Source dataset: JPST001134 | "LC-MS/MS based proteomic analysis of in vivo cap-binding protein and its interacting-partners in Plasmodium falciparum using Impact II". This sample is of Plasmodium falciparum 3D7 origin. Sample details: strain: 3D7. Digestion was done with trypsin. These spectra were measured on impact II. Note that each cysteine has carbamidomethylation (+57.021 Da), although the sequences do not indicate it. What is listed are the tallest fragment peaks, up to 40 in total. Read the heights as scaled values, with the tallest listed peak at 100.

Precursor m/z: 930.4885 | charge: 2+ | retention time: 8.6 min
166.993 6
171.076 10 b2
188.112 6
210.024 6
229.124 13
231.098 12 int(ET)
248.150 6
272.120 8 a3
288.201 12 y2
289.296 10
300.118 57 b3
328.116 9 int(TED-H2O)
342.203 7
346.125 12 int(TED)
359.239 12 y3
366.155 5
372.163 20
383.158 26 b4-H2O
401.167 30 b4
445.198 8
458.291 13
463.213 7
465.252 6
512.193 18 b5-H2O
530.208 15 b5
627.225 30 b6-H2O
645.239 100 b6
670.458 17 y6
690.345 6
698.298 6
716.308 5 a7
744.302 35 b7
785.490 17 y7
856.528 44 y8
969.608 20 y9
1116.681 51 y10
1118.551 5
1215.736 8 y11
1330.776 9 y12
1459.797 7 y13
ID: (+26.02)-SGETEDVFIADLVVALR
Est. probability: 90%
Explained intensity: 81%; Cleavages seen: 12 of 16; Taxon: Plasmodium falciparum; Measured neutral mass: 1858.962 Da; Residues the ladder does not order: S1-G2, L12-V14, L16-R17